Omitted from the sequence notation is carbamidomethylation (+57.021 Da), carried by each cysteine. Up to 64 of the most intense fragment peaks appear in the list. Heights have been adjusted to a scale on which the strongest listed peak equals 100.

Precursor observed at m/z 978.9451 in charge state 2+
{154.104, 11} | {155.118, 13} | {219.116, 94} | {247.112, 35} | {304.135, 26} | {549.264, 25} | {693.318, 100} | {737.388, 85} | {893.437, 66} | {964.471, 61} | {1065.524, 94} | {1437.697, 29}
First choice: M(ox)VGESADSVTATVGSGSSGNK - high, 90%
Modifications: oxidation on M1
Formula: C76H129N23O35S
Cleavages seen: 8 of 20
Precursor neutral mass: 1955.876 Da
Order taken from the database: M1-V2, E4-S5, A6-V9, T12-V13, G14-S15, G16-K21
Explained peaks:
{154.104, 11} "?" | {155.118, 13} "?" | {219.116, 94} "a2" | {247.112, 35} "b2" | {304.135, 26} "b3" | {549.264, 25} "y6" | {693.318, 100} "y8" | {737.388, 85} "?" | {893.437, 66} "y10" | {964.471, 61} "y11" | {1065.524, 94} "y12" | {1437.697, 29} "y16"

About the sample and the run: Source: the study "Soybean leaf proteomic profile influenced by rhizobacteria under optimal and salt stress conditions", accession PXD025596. Organism of origin: Glycine max. Sample conditions: material: leaf; setting: growth chamber, vermiculite; time: 28 days after planting. The proteins were cleaved with trypsin. Analysis was carried out on Q Exactive HF.